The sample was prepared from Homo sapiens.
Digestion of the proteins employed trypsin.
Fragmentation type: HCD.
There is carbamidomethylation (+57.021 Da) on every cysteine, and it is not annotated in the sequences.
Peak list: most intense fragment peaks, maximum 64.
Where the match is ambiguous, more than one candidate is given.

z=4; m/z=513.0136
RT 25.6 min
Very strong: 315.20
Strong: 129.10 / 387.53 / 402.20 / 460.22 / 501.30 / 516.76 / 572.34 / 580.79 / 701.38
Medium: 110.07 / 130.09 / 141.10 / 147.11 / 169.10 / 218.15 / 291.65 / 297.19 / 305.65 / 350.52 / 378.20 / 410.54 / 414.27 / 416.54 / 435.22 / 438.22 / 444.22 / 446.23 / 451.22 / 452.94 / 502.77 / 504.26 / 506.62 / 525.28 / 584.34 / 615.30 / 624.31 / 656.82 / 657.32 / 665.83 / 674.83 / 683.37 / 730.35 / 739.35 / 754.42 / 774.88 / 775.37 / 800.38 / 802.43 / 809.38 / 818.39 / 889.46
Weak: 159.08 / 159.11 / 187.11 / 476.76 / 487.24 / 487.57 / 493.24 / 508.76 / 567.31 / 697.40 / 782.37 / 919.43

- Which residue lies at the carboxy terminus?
  Lysine (K).

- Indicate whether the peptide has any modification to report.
  No.

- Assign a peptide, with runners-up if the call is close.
  TGKDAHATHLQSTEASVPAK
Est. probability: 99%

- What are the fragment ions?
  315.20 [y3]; 572.34 [y6]; 580.79 [b11²⁺]; 516.76 [b10²⁺]; 387.53 [b11³⁺]; 501.30 [y5]; 701.38 [y7]; 460.22 [b9²⁺]; 129.10 [y1-H2O]; 402.20 [b4]; 147.11 [y1]; 739.35 [b14²⁺]; 889.46 [y9]; 414.27 [y4]; 615.30 [b12-H2O²⁺]; 809.38 [b16-H2O²⁺]; 218.15 [y2]; 665.83 [b13-H2O²⁺]; 730.35 [b14-H2O²⁺]; 624.31 [b12²⁺]; 451.22 [b9-H2O²⁺]; 818.39 [b16²⁺]; 775.37 [b15²⁺ iso1]; 674.83 [b13²⁺]; 802.43 [y8]; 110.07 [H immonium]; 169.10 [int(PA)]; 130.09 [y1-NH3]; 416.54 [b12³⁺]; 305.65 [b6²⁺]; 297.19 [y3-H2O]; 683.37 [y7-H2O]; 774.88 [b15²⁺]; 141.10 [int(PA-CO)]; 187.11 [int(SV)]; 159.08 [b2]; 493.24 [b14³⁺]; 508.76 [prec-NH3⁴⁺]; 919.43 [b9]; 159.11 [int(SV-CO)]

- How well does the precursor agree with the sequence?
  The computed m/z is 513.0144; the error is therefore -1.7 ppm.

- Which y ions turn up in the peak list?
  y1, y2, y3, y4, y5, y6, y7, y8 and y9.